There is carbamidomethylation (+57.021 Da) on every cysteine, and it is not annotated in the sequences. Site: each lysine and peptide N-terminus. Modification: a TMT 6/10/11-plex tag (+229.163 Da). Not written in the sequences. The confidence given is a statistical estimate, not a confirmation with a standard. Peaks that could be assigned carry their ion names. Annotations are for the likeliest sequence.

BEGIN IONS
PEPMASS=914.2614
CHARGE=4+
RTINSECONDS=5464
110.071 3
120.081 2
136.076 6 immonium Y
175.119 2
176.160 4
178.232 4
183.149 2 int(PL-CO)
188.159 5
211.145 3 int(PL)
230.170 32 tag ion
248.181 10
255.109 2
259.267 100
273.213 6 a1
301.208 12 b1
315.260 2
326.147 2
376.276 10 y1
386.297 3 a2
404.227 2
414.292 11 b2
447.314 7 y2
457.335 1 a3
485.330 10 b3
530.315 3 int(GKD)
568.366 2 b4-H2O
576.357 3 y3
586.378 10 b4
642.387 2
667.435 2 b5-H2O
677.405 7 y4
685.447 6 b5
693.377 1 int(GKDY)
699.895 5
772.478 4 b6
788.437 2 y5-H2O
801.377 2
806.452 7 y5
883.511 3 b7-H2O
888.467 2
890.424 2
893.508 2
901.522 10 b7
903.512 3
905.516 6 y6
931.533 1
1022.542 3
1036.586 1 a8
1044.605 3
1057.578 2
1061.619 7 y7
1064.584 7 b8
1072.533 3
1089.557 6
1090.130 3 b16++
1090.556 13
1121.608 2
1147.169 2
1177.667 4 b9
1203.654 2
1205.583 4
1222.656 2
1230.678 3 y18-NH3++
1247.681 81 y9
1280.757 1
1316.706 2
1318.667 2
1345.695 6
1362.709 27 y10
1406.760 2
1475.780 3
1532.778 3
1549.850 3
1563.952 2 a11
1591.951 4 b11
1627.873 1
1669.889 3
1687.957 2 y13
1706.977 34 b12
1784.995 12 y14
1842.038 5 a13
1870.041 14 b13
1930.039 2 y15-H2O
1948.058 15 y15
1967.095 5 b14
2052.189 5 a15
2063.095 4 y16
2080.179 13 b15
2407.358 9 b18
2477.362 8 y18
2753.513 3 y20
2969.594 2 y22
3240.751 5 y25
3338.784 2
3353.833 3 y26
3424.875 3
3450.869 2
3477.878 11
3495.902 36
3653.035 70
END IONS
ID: ALATVSEYLGKDYPLVIN[+0.9840]GERVETEAK
ID confidence: high
Mods: deamidation on N18
Molecular formula: C156[13C]12H272N35[15N]3O51
Calculated monoisotopic mass: 3653.0172 Da
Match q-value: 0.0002
Protein: 1-pyrroline-5-carboxylate dehydrogenase 2 (putC, P94391)
Residues: 25-51
Organism: Bacillus subtilis
Neutral mass: 3653.016 Da

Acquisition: Organism: Bacillus subtilis PY79. Proteins were proteolysed with trypsin. Instrument: Orbitrap Fusion.